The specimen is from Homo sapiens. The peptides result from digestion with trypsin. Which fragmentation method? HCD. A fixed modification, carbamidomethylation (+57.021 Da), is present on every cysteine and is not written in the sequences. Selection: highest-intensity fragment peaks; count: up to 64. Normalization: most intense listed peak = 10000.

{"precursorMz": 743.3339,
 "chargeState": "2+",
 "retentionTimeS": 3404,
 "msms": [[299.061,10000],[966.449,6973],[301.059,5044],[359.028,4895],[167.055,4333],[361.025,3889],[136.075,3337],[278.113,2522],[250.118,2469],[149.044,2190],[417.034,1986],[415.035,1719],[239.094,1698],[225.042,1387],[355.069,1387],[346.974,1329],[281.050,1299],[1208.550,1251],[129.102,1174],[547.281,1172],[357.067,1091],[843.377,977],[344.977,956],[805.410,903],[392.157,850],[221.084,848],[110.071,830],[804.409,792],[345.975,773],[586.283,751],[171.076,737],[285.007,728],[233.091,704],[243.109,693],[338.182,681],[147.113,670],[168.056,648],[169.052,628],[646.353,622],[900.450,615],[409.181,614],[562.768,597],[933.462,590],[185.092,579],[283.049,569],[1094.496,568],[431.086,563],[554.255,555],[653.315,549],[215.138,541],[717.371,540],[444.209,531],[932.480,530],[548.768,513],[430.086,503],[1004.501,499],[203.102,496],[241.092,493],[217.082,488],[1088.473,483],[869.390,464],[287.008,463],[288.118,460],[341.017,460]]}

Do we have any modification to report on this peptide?
No modification to report.

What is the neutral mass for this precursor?
In daltons, 1484.653, from (m/z − 1.00728) × 2.

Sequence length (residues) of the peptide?
It has 12 residues.

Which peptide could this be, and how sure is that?
NYNQPSEVTDRY - 0.99

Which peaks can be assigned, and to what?
- imm. Y, 136.075
- a2, 250.118
- b2, 278.113
- y2, 338.182
- b3, 392.157
- y4, 554.255
- y5, 653.315
- y7, 869.390
- y8, 966.449
- y9, 1094.496
- y10, 1208.550

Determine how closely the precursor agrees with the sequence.
Against the calculated m/z of 743.3339, the error is 0.0 ppm.

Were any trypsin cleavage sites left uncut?
Cleavage did not occur after R11; the total is 1.